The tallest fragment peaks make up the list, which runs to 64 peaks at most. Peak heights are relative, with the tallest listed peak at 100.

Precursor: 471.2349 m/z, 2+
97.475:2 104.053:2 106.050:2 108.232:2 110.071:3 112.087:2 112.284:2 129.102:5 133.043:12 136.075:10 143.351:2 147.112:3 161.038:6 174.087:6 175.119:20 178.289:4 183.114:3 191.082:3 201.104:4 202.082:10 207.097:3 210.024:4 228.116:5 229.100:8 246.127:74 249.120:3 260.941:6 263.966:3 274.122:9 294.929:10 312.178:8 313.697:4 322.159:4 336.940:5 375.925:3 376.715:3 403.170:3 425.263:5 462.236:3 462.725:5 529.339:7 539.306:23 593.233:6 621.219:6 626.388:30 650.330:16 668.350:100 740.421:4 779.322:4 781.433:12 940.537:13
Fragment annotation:
imm(H) 110.071
imm(R-NH3) 112.087
a1 133.043
y1 175.119
a2 246.127
b2 274.122
y2 312.178
b3 403.170
y3 425.263
precursor-NH3^2 462.725
y4 539.306
y5 668.350
y6 781.433
Assignment: C[+57.0215]IENLHR (confidence 0.98)
PTMs: carbamidomethylation on C1 | Chemical formula: C38H64N14O12S | Monoisotopic mass: 940.4549 Da | Precursor error: +0.4 ppm | Explained intensity: 56% | Protein match: RE24907p (Saf-B, Q8IGV1) | Protein positions: 418-424 | Neutral mass: 940.455 Da | Order taken from the database: none

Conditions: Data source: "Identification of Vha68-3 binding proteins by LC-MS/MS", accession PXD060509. Material from Drosophila melanogaster was analysed. The study identifies proteins that bind Vha68-3 in Drosophila S2 cells. HA-tagged Vha68-3 was expressed and immunoprecipitated with anti-HA beads, and bound proteins were identified by label-free LC-MS/MS and compared with a control immunoprecipitation. Recorded for this sample: strain: S2 cell line; material: cells; extract: anti-HA immunoprecipitate, in-gel digest. Proteolysis: trypsin. The peptides were measured on Orbitrap Fusion Lumos. Fragments with a clear isotope pattern were recalculated as singly charged ions.